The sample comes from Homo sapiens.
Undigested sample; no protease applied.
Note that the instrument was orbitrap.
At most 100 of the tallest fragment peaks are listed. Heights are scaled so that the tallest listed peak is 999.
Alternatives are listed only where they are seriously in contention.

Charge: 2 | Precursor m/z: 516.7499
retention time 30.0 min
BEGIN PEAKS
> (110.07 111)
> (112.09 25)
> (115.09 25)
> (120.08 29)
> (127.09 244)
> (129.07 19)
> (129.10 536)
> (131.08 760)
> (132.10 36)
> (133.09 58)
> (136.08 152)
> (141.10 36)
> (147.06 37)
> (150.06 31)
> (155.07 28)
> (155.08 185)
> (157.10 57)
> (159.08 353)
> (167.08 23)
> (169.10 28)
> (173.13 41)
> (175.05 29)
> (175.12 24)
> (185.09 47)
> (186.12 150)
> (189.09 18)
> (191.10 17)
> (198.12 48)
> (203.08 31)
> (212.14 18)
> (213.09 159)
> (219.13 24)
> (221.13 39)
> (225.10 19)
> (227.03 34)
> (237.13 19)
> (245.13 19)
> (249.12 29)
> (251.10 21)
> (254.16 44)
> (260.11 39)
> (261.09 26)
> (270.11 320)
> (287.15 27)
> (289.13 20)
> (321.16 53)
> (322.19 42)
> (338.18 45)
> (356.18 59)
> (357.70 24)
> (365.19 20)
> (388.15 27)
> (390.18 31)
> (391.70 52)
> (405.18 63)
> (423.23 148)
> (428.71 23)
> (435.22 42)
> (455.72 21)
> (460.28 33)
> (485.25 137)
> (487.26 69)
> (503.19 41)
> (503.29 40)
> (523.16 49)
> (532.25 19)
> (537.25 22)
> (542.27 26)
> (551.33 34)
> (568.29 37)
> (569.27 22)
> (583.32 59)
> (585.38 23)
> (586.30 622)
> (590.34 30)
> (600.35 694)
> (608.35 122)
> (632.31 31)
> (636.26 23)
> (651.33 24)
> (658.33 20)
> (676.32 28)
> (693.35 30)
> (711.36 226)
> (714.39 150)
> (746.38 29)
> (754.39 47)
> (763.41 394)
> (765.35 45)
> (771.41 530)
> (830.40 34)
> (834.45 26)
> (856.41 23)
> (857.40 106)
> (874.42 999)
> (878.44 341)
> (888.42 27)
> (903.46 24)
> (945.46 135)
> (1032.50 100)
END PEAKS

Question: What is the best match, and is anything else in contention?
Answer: SACGKTFRY (very high, 99%)

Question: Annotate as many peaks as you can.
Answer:
| m/z | ion |
|---|---|
| 338.18 | y2 |
| 485.25 | y3 |
| 586.30 | y4 |
| 714.39 | y5 |
| 357.70 | y5^2+ |
| 771.41 | y6 |
| 874.42 | y7 |
| 945.46 | y8 |
| 159.08 | b2 |
| 321.16 | y2-NH3 |
| 568.29 | y4-H2O |
| 569.27 | y4-NH3 |
| 754.39 | y6-NH3 |
| 856.41 | y7-H2O |
| 857.40 | y7-NH3 |
| 428.71 | y7-H2O^2+ |
| 131.08 | a2 |
| 1032.50 | precursor |
| 147.06 | AC-CO internal |
| 175.05 | AC internal |
| 186.12 | GK internal |
| 221.13 | TF-CO internal |
| 249.12 | TF internal |
| 289.13 | CGK internal |
| 390.18 | CGKT internal |
| 112.09 | immonium R-NH3 |
| 120.08 | immonium F |
| 136.08 | immonium Y |

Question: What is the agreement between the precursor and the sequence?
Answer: Computed m/z 516.7502, giving -0.6 ppm error.

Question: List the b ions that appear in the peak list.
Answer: b2.

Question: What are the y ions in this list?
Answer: y2, y3, y4, y5, y6, y7 and y8.

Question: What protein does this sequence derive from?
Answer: Zinc finger protein 865 (ZNF865, P0CJ78), residues 935 to 943.